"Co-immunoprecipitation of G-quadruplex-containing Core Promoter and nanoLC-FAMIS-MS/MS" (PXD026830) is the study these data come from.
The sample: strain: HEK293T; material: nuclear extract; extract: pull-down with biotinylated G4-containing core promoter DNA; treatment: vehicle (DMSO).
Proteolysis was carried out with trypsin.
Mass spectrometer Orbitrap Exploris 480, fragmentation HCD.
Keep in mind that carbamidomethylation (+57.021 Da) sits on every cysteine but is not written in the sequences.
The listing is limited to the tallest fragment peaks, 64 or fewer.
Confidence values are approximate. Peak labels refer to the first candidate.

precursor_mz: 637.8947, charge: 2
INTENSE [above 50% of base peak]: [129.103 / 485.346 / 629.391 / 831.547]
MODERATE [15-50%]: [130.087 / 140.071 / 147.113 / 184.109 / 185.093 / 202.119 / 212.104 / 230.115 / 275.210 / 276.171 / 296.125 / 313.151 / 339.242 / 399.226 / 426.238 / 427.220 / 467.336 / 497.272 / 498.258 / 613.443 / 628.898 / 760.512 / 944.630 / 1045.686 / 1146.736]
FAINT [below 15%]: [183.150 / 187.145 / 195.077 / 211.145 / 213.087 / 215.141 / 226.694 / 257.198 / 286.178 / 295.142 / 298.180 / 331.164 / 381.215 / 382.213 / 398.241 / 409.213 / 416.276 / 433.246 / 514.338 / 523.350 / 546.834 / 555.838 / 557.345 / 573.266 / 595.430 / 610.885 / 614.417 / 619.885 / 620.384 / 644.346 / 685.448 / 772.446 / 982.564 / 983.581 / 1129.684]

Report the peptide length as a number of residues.
Residues: 11.

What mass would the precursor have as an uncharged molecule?
Using (m/z − 1.00728) × 2, the mass is 1273.775 Da.

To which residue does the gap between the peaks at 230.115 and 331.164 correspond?
Subtraction gives 101.049, which matches the residue mass of threonine (T) (101.048).

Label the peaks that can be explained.
y1-H2O 129.103 | y1-NH3 130.087 | y1 147.113 | internal PI-CO 183.150 | internal TL-CO 187.145 | a2 202.119 | internal PI 211.145 | b2-H2O 212.104 | b2-NH3 213.087 | internal TL 215.141 | b2 230.115 | y2-H2O 257.198 | y2 275.210 | internal FK 276.171 | internal TLA 286.178 | b3-H2O 313.151 | b3 331.164 | internal KPI 339.242 | y7(2+) 416.276 | b4-H2O 426.238 | b4-NH3 427.220 | internal TLAF 433.246 | y4-H2O 467.336 | y4 485.346 | b5-H2O 497.272 | b5-NH3 498.258 | y9-H2O(2+) 514.338 | y9(2+) 523.350 | b10-H2O(2+) 555.838 | y5 613.443 | precursor-H2O(2+) 628.898 | precursor-NH3(2+) 629.391 | b6-H2O 644.346 | y6 760.512 | b7-H2O 772.446 | y7 831.547 | y8 944.630 | b9-H2O 982.564 | y9 1045.686 | y10 1146.736

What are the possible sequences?
- QTTLAFKPIKK (confident)